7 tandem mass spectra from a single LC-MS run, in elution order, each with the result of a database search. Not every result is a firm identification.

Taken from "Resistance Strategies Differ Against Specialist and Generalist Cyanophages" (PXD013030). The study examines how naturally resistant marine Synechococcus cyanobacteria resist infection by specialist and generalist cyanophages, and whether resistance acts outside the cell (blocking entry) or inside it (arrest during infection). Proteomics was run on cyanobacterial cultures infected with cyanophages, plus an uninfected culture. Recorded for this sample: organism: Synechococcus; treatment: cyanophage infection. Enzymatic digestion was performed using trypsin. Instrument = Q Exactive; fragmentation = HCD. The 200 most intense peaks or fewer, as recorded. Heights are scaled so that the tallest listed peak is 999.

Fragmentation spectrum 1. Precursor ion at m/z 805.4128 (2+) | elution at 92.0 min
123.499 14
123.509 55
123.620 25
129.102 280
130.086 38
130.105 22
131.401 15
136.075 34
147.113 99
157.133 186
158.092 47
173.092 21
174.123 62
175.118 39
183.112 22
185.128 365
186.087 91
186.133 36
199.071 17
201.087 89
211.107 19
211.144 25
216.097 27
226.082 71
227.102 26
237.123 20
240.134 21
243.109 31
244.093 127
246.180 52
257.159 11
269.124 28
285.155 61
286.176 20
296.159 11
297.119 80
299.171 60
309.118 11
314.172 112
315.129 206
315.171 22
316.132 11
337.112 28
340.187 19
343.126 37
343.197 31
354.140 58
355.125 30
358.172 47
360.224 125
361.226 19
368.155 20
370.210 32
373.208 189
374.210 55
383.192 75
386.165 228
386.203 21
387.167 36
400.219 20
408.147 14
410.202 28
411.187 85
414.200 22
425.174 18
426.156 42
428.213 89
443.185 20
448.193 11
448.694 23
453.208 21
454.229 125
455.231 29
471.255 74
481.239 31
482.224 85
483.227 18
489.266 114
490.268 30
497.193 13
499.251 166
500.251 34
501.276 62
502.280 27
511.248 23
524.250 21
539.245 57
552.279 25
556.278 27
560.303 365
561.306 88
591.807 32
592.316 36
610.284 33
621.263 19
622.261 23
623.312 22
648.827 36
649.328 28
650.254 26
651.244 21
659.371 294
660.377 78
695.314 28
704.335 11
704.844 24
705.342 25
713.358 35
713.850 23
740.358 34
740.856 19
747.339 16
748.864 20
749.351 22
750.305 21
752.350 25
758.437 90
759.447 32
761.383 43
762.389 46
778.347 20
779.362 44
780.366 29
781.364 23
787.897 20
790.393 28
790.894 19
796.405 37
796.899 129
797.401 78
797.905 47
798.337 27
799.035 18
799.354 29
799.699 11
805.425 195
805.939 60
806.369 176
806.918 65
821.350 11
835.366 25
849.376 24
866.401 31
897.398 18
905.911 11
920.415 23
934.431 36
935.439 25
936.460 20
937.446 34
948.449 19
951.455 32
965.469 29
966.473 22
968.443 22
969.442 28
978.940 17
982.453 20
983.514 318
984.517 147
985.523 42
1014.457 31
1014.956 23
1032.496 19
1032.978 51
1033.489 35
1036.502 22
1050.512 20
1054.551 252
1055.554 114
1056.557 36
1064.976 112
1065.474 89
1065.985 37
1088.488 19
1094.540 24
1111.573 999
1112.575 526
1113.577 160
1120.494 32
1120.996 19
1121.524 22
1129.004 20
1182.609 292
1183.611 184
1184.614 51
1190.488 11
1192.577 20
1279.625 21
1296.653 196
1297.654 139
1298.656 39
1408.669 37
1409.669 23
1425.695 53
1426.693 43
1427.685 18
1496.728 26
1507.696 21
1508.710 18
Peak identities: 147.113 -> y1 | 246.180 -> y2 | 360.224 -> y3 | 489.266 -> y4 | 560.303 -> y5 | 659.371 -> y6 | 758.437 -> y7 | 983.514 -> y10 | 1054.551 -> y11 | 1111.573 -> y12 | 1182.609 -> y13 | 591.807 -> y13(2+) | 1296.653 -> y14 | 648.827 -> y14(2+) | 1425.695 -> y15 | 713.358 -> y15(2+) | 1496.728 -> y16 | 748.864 -> y16(2+) | 185.128 -> b2 | 314.172 -> b3 | 428.213 -> b4 | 499.251 -> b5 | 951.455 -> b11 | 1050.512 -> b12 | 129.102 -> y1-H2O | 130.086 -> y1-NH3 | 343.197 -> y3-NH3 | 471.255 -> y4-H2O | 1094.540 -> y12-NH3 | 1279.625 -> y14-NH3 | 1408.669 -> y15-NH3 | 704.844 -> y15-NH3(2+) | 740.358 -> y16-NH3(2+) | 296.159 -> b3-H2O | 410.202 -> b4-H2O | 411.187 -> b4-NH3 | 481.239 -> b5-H2O | 482.224 -> b5-NH3 | 539.245 -> b6-NH3 | 610.284 -> b7-NH3 | 934.431 -> b11-NH3 | 157.133 -> a2 | 286.176 -> a3 | 400.219 -> a4 | 796.405 -> p-H2O(2+) | 796.899 -> p-NH3(2+) | 158.092 -> NA-CO internal | 173.092 -> AE-CO internal | 186.087 -> NA internal | 201.087 -> AE internal | 216.097 -> EN-CO internal | 226.082 -> GAN[Ammonia-loss] internal | 243.109 -> NAG internal | 244.093 -> EN internal | 297.119 -> AGAN[Ammonia-loss] internal | 315.129 -> AEN internal | 386.165 -> AENA internal | 414.200 -> VAEN internal | 130.105 -> y1-H2O isotope | 186.133 -> b2 isotope | 316.132 -> AEN internal isotope | 361.226 -> y3 isotope | 387.167 -> AENA internal isotope | 483.227 -> b5-NH3 isotope | 490.268 -> y4 isotope | 500.251 -> b5 isotope | 561.306 -> y5 isotope | 649.328 -> y14(2+) isotope | 660.377 -> y6 isotope | 705.342 -> y15-NH3(2+) isotope | 740.856 -> y16-NH3(2+) isotope | 797.401 -> p-NH3(2+) isotope | 797.905 -> p-NH3(2+) 2nd isotope | 935.439 -> b11-NH3 isotope | 984.517 -> y10 isotope | 985.523 -> y10 2nd isotope | 1055.554 -> y11 isotope | 1056.557 -> y11 2nd isotope | 1112.575 -> y12 isotope | 1113.577 -> y12 2nd isotope | 1183.611 -> y13 isotope | 1184.614 -> y13 2nd isotope | 1297.654 -> y14 isotope | 1298.656 -> y14 2nd isotope | 1409.669 -> y15-NH3 isotope | 1426.693 -> y15 isotope | 1427.685 -> y15 2nd isotope
Interpretation: IAENAGAN[Ammonia-loss]GAVVAENVK
Est. probability: 70%

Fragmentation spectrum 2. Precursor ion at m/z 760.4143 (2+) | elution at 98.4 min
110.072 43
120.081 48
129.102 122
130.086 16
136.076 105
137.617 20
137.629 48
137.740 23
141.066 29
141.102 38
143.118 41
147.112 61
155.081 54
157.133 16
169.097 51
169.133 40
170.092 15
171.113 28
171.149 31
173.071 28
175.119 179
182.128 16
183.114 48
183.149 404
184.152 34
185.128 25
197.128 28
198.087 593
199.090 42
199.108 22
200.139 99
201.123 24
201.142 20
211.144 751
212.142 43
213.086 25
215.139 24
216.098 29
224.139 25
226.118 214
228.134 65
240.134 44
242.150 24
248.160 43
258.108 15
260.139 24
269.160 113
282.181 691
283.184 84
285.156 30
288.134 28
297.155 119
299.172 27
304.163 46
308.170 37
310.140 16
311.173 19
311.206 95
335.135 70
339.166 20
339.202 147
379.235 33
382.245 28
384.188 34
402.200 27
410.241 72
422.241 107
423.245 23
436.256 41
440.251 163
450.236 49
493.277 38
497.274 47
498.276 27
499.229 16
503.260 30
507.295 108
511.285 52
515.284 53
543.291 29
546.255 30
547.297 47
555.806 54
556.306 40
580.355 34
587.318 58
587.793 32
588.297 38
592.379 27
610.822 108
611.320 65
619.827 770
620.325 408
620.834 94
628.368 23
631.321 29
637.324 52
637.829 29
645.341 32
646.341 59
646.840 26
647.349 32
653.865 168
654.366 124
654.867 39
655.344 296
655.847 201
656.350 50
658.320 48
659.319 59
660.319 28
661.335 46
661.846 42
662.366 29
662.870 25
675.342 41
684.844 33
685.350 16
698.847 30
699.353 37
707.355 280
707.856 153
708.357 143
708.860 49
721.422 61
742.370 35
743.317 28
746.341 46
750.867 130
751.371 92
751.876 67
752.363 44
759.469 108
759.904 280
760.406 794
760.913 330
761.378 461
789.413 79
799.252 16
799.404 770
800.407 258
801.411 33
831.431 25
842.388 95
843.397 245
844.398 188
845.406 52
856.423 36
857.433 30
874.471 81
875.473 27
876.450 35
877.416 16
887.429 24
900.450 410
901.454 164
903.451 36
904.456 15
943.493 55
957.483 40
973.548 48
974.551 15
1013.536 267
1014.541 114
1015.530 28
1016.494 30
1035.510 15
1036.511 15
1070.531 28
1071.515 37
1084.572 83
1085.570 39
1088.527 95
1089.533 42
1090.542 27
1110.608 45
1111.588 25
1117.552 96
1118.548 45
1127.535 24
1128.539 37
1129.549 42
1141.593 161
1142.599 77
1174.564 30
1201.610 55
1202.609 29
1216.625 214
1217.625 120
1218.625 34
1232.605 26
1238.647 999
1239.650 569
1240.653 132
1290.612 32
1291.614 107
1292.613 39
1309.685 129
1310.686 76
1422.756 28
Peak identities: 175.119 -> y1 | 304.163 -> y2 | 503.260 -> y4 | 631.321 -> y5 | 799.404 -> y7 | 900.450 -> y8 | 1013.536 -> y9 | 1084.572 -> y10 | 1141.593 -> y11 | 1238.647 -> y12 | 619.827 -> y12(2+) | 1309.685 -> y13 | 655.344 -> y13(2+) | 1422.756 -> y14 | 211.144 -> b2 | 282.181 -> b3 | 379.235 -> b4 | 436.256 -> b5 | 507.295 -> b6 | 721.422 -> b8 | 610.822 -> y12-H2O(2+) | 646.341 -> y13-H2O(2+) | 183.149 -> a2 | 141.102 -> AP-CO internal | 155.081 -> PG internal | 157.133 -> LA-CO internal | 169.097 -> AP internal | 171.113 -> TP-CO internal | 185.128 -> LA internal | 197.128 -> LT-H2O internal | 199.108 -> TP internal | 215.139 -> LT internal | 226.118 -> APG internal | 242.150 -> GAL internal | 297.155 -> PAQ internal | 339.202 -> LAPG internal | 440.251 -> PGALT internal | 184.152 -> a2 isotope | 283.184 -> b3 isotope | 611.320 -> y12-H2O(2+) isotope | 620.325 -> y12(2+) isotope | 646.840 -> y13-H2O(2+) isotope | 655.847 -> y13(2+) isotope | 656.350 -> y13(2+) 2nd isotope | 800.407 -> y7 isotope | 801.411 -> y7 2nd isotope | 901.454 -> y8 isotope | 1014.541 -> y9 isotope | 1085.570 -> y10 isotope | 1142.599 -> y11 isotope | 1239.650 -> y12 isotope | 1240.653 -> y12 2nd isotope | 1310.686 -> y13 isotope
Interpretation: PLAPGALTPAQQAER
Est. probability: 99%
Matched intensity: 50%
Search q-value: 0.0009

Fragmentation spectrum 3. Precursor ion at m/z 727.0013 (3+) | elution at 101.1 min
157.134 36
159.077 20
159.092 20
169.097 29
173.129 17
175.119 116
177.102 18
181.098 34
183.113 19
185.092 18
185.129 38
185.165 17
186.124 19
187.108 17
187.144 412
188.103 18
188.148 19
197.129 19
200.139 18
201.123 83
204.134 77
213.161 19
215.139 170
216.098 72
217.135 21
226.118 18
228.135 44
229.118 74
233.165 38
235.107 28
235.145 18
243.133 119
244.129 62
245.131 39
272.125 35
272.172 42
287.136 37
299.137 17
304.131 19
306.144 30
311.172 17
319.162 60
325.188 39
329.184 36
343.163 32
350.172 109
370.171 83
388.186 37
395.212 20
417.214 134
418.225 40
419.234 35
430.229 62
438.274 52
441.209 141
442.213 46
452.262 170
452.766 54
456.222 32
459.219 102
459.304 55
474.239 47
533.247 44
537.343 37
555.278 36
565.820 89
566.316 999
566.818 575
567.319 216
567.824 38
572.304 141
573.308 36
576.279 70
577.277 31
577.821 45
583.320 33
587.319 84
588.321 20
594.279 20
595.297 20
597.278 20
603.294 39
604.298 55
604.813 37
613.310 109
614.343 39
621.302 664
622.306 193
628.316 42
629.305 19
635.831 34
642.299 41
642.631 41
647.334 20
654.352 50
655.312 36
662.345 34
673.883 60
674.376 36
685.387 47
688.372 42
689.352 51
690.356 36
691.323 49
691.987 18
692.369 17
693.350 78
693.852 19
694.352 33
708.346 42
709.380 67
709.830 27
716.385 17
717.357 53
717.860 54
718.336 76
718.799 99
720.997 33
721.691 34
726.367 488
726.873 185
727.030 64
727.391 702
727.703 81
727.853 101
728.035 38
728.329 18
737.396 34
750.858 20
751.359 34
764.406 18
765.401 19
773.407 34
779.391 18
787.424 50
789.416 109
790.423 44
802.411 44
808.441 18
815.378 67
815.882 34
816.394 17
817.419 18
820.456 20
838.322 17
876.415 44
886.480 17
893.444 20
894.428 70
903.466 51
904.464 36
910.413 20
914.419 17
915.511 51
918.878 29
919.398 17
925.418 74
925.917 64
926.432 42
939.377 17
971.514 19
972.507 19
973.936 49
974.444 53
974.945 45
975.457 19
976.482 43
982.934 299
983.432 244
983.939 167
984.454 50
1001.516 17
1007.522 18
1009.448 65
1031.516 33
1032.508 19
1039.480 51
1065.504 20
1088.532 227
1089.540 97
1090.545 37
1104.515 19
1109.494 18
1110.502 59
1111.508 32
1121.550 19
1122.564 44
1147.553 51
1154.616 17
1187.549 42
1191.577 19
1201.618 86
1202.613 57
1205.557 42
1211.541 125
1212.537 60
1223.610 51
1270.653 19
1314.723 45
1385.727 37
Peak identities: 459.304 -> y4 | 737.396 -> y6 | 1270.653 -> y11 | 635.831 -> y11(2+) | 693.350 -> y12(2+) | 750.858 -> y13(2+) | 815.378 -> y14(2+) | 925.418 -> y16(2+) | 982.934 -> y17(2+) | 1039.480 -> y18(2+) | 215.139 -> b2 | 973.936 -> y17-H2O(2+) | 197.129 -> b2-H2O | 187.144 -> a2 | 720.997 -> p-H2O(3+) | 188.148 -> a2 isotope | 693.852 -> y12(2+) isotope | 751.359 -> y13(2+) isotope | 815.882 -> y14(2+) isotope | 925.917 -> y16(2+) isotope | 974.444 -> y17-H2O(2+) isotope | 974.945 -> y17-H2O(2+) 2nd isotope | 983.432 -> y17(2+) isotope | 983.939 -> y17(2+) 2nd isotope
Interpretation: TIDGYEDN[Deamidated]GNKYAYDVGRK
Est. probability: 85%
Matched intensity: 15%
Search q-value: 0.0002

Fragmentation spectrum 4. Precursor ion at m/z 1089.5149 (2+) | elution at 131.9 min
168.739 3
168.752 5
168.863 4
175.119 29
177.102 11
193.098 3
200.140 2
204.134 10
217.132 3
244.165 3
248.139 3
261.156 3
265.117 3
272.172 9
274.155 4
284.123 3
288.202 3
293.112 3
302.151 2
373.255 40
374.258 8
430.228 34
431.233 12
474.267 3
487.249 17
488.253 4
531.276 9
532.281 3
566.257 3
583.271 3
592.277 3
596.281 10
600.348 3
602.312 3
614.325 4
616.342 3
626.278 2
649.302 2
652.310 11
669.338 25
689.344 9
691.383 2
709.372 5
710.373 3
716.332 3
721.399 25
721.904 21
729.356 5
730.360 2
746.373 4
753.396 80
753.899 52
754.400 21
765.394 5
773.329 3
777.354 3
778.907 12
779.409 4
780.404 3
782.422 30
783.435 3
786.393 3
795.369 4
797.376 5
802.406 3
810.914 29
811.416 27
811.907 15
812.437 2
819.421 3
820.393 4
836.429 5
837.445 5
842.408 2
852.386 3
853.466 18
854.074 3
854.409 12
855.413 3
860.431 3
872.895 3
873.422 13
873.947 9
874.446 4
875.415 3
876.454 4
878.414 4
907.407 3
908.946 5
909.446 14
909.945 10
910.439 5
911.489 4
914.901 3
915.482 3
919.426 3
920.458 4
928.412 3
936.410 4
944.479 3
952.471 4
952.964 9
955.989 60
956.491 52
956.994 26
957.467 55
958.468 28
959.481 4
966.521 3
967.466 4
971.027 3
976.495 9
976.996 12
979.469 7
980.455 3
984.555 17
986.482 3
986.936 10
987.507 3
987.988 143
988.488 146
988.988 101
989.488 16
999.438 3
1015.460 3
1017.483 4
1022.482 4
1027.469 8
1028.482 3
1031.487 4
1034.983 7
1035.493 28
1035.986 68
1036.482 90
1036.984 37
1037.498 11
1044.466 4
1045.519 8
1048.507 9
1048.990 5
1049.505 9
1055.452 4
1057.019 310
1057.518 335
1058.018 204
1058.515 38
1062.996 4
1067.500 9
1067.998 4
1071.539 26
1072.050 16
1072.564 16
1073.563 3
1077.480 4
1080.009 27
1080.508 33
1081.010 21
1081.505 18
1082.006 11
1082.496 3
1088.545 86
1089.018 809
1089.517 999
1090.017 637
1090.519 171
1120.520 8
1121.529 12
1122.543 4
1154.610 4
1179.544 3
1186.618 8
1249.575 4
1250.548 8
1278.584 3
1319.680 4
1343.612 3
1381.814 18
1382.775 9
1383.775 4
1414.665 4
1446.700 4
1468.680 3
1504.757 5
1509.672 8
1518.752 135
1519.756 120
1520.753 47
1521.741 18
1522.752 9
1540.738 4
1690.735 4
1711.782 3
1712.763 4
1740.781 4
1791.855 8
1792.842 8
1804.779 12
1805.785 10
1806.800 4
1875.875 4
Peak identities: 175.119 -> y1 | 373.255 -> y3 | 616.342 -> y6 | 876.454 -> y8 | 1186.618 -> y11 | 753.396 -> y13(2+) | 810.914 -> y14(2+) | 952.471 -> y17(2+) | 987.988 -> y18(2+) | 1414.665 -> b13 | 1804.779 -> b17 | 721.399 -> y13-CH4SO(2+) | 778.907 -> y14-CH4SO(2+) | 802.406 -> y14-NH3(2+) | 955.989 -> y18-CH4SO(2+) | 979.469 -> y18-NH3(2+) | 1740.781 -> b17-CH4SO | 1057.019 -> p-CH4SO(2+) | 1080.009 -> p-H2O(2+) | 1089.018 -> p(2+) | 284.123 -> DAP internal | 431.233 -> VLM[Oxidation]A internal | 374.258 -> y3 isotope | 721.904 -> y13-CH4SO(2+) isotope | 753.899 -> y13(2+) isotope | 754.400 -> y13(2+) 2nd isotope | 779.409 -> y14-CH4SO(2+) isotope | 811.416 -> y14(2+) isotope | 952.964 -> y17(2+) isotope | 956.491 -> y18-CH4SO(2+) isotope | 956.994 -> y18-CH4SO(2+) 2nd isotope | 988.488 -> y18(2+) isotope | 988.988 -> y18(2+) 2nd isotope | 989.488 -> y18(2+) 3rd isotope | 1057.518 -> p-CH4SO(2+) isotope | 1058.018 -> p-CH4SO(2+) 2nd isotope | 1058.515 -> p-CH4SO(2+) 3rd isotope | 1080.508 -> p-H2O(2+) isotope | 1081.010 -> p-H2O(2+) 2nd isotope | 1081.505 -> p-H2O(2+) 3rd isotope | 1089.517 -> p(2+) isotope | 1090.017 -> p(2+) 2nd isotope | 1090.519 -> p(2+) 3rd isotope | 1805.785 -> b17 isotope | 1806.800 -> b17 2nd isotope
Interpretation: SDAPADDYRNPVLM[Oxidation]AGDVVR at M+1
Est. probability: 99%
Matched intensity: 74%
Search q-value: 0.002

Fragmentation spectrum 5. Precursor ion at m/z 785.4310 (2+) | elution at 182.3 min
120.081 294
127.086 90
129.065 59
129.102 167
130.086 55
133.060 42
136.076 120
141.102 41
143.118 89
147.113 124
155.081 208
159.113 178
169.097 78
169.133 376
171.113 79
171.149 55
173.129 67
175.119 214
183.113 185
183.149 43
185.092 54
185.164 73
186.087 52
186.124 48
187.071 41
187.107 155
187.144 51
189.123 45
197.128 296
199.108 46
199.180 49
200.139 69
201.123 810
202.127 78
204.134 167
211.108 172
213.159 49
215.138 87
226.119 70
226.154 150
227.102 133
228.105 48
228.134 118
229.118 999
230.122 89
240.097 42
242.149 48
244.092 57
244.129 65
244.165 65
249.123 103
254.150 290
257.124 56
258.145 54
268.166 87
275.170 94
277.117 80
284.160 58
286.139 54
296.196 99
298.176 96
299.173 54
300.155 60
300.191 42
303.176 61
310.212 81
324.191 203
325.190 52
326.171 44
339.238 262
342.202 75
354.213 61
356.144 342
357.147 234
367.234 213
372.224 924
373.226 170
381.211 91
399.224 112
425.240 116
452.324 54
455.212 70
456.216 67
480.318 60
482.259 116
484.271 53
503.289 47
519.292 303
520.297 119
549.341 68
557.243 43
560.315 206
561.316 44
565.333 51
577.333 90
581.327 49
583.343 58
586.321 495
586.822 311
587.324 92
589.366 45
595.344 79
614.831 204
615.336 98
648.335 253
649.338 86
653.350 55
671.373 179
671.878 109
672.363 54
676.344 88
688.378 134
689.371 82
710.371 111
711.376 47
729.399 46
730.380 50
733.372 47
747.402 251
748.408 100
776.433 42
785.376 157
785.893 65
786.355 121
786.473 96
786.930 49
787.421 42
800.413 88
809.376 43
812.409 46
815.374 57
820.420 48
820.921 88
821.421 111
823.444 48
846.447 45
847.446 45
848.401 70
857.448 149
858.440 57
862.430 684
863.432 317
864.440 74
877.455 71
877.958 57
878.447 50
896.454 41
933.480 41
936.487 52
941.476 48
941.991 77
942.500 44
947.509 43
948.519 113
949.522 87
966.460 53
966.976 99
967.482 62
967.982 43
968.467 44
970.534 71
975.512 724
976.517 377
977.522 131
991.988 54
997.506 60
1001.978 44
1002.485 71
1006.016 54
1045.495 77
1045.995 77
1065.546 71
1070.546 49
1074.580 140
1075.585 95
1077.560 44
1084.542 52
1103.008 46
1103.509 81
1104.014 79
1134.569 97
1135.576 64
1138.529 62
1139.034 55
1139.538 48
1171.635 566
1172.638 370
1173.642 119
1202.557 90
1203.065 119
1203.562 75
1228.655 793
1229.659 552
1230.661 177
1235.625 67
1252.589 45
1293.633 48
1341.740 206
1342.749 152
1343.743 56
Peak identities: 147.113 -> y1 | 204.134 -> y2 | 275.170 -> y3 | 372.224 -> y4 | 519.292 -> y5 | 648.335 -> y6 | 747.402 -> y7 | 862.430 -> y8 | 975.512 -> y9 | 1074.580 -> y10 | 1171.635 -> y11 | 586.321 -> y11(2+) | 1228.655 -> y12 | 614.831 -> y12(2+) | 1341.740 -> y13 | 671.373 -> y13(2+) | 229.118 -> b2 | 342.202 -> b3 | 399.224 -> b4 | 595.344 -> b6 | 129.102 -> y1-H2O | 130.086 -> y1-NH3 | 186.124 -> y2-H2O | 187.107 -> y2-NH3 | 258.145 -> y3-NH3 | 354.213 -> y4-H2O | 729.399 -> y7-H2O | 730.380 -> y7-NH3 | 211.108 -> b2-H2O | 324.191 -> b3-H2O | 381.211 -> b4-H2O | 577.333 -> b6-H2O | 201.123 -> a2 | 127.086 -> GP-CO internal | 129.065 -> AG internal | 141.102 -> PA-CO internal | 143.118 -> IG-CO internal | 155.081 -> GP internal | 169.097 -> PA internal | 169.133 -> PV-CO internal | 171.113 -> IG internal | 185.164 -> VI-CO internal | 197.128 -> PV internal | 213.159 -> VI internal | 226.119 -> PAG internal | 249.123 -> EF-CO internal | 254.150 -> GPV internal | 268.166 -> IGP internal | 277.117 -> EF internal | 310.212 -> PVL internal | 367.234 -> VIGP internal | 425.240 -> PVLD internal | 653.350 -> PVLDVE internal | 120.081 -> imm F | 202.127 -> a2 isotope | 230.122 -> b2 isotope | 373.226 -> y4 isotope | 520.297 -> y5 isotope | 586.822 -> y11(2+) isotope | 587.324 -> y11(2+) 2nd isotope | 615.336 -> y12(2+) isotope | 649.338 -> y6 isotope | 671.878 -> y13(2+) isotope | 748.408 -> y7 isotope | 863.432 -> y8 isotope | 864.440 -> y8 2nd isotope | 976.517 -> y9 isotope | 977.522 -> y9 2nd isotope | 1075.585 -> y10 isotope | 1172.638 -> y11 isotope | 1173.642 -> y11 2nd isotope | 1229.659 -> y12 isotope | 1230.661 -> y12 2nd isotope | 1342.749 -> y13 isotope | 1343.743 -> y13 2nd isotope
Interpretation: Q[Deamidated]VIGPVLDVEFPAGK
Est. probability: 99%
Matched intensity: 63%
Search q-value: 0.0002

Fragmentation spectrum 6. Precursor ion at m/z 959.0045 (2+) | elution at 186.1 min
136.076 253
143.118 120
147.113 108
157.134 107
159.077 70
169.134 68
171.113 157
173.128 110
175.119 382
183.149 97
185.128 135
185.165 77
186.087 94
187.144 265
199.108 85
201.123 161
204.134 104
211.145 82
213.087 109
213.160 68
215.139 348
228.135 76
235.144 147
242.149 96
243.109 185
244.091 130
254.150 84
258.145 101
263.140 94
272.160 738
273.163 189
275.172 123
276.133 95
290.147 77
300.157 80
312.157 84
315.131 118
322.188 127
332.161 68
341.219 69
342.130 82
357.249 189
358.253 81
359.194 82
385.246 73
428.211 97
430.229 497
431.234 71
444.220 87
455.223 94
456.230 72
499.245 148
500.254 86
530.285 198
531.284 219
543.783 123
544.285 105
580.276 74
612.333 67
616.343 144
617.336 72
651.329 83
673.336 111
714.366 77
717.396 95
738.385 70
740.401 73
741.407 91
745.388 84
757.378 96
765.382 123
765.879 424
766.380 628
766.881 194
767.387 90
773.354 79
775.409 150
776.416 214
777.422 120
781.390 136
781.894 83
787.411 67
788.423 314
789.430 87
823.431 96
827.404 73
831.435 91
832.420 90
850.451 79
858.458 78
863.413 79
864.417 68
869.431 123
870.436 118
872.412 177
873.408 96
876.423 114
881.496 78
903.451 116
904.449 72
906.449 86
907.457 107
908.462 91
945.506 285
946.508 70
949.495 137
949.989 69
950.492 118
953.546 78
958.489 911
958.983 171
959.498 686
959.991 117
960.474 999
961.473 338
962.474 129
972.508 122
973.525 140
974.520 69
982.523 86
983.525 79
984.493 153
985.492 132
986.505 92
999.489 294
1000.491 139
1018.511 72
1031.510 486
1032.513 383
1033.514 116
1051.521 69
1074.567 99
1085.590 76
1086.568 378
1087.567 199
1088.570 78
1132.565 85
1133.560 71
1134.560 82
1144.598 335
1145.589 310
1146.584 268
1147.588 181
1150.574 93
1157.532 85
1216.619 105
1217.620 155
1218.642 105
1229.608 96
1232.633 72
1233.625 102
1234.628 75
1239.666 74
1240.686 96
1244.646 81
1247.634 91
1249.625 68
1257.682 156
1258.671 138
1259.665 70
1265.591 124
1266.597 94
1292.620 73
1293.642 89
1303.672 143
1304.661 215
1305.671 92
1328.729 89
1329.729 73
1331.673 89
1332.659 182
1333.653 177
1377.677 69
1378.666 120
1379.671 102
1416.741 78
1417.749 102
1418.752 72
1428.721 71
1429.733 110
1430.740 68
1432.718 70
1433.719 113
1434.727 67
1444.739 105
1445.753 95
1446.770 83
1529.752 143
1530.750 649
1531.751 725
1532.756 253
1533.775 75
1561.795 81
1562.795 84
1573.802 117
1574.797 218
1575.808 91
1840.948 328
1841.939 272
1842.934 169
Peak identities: 147.113 -> y1 | 204.134 -> y2 | 275.172 -> y3 | 616.343 -> y7 | 745.388 -> y8 | 858.458 -> y9 | 972.508 -> y10 | 1085.590 -> y11 | 1232.633 -> y12 | 1303.672 -> y13 | 1416.741 -> y14 | 185.128 -> b2 | 300.157 -> b3 | 428.211 -> b4 | 499.245 -> b5 | 612.333 -> b6 | 258.145 -> y3-NH3 | 1239.666 -> y13-CH4SO | 157.134 -> a2 | 272.160 -> a3 | 949.495 -> p-NH3(2+) | 273.163 -> a3 isotope | 949.989 -> p-NH3(2+) isotope | 950.492 -> p-NH3(2+) 2nd isotope | 1233.625 -> y12 isotope | 1234.628 -> y12 2nd isotope | 1417.749 -> y14 isotope | 1418.752 -> y14 2nd isotope
Interpretation: ALDQALAM[Oxidation]LNLEGNGLAGK at M+2
Est. probability: 85%
Other candidates: ALDQALAM[Oxidation]LN[Deamidated]LEGNGLAGK at M+1, 5%
Matched intensity: 12%
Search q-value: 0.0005

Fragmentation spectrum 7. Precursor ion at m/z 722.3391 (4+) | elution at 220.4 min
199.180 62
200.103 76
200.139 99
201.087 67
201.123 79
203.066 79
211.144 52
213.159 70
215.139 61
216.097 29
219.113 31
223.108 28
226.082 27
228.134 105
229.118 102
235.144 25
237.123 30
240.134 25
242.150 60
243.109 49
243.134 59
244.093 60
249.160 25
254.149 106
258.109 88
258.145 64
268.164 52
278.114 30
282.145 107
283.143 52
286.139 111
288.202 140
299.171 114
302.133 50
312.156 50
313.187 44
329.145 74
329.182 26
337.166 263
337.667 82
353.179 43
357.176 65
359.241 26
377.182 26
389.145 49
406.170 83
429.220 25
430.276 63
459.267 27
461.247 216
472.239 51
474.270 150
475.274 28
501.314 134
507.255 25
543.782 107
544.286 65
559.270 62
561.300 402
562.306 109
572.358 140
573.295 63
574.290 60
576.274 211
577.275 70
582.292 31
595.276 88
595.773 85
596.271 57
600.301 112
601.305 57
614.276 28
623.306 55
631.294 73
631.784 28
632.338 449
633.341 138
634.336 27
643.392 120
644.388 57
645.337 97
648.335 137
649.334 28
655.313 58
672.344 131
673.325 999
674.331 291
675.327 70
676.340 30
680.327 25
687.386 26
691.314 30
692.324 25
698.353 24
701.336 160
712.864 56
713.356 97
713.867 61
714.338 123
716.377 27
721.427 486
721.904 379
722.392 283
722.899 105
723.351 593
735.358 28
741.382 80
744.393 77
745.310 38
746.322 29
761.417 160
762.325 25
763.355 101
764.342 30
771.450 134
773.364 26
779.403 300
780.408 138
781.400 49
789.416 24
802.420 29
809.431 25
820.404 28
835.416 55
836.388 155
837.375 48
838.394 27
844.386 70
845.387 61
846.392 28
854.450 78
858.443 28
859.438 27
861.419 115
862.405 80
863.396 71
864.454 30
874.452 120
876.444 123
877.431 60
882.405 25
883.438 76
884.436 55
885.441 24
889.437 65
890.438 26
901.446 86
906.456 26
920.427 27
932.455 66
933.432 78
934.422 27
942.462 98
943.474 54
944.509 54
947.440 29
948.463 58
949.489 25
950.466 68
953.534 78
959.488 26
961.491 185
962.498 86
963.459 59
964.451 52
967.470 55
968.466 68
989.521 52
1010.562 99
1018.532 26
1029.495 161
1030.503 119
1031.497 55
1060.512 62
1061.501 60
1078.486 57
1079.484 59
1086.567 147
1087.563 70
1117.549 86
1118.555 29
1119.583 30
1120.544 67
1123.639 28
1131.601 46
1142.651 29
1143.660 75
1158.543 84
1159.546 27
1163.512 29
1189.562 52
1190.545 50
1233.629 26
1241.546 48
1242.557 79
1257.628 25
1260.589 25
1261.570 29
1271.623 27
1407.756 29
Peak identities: 288.202 -> y2 | 474.270 -> y4 | 561.300 -> y5 | 632.338 -> y6 | 779.403 -> y7 | 942.462 -> y8 | 1029.495 -> y9 | 1158.543 -> y10 | 1271.623 -> y11 | 203.066 -> b2 | 302.133 -> b3 | 600.301 -> b6 | 763.355 -> b7 | 876.444 -> b8 | 735.358 -> y13-NH3(2+) | 1190.545 -> y21-NH3(2+) | 582.292 -> b6-H2O | 858.443 -> b8-H2O | 216.097 -> ASG internal | 299.171 -> QGL internal | 329.182 -> TNL internal | 357.176 -> NLE internal | 475.274 -> y4 isotope | 562.306 -> y5 isotope | 601.305 -> b6 isotope | 633.341 -> y6 isotope | 780.408 -> y7 isotope | 859.438 -> b8-H2O isotope | 1030.503 -> y9 isotope | 1159.546 -> y10 isotope
Interpretation: SDVQGLYLDTASM[Oxidation]TNLESYFASGELR at M+3
Est. probability: 75%
Other candidates: SDVQGLYLDTASM[Oxidation]TN[Deamidated]LESYFASGELR at M+2, 25%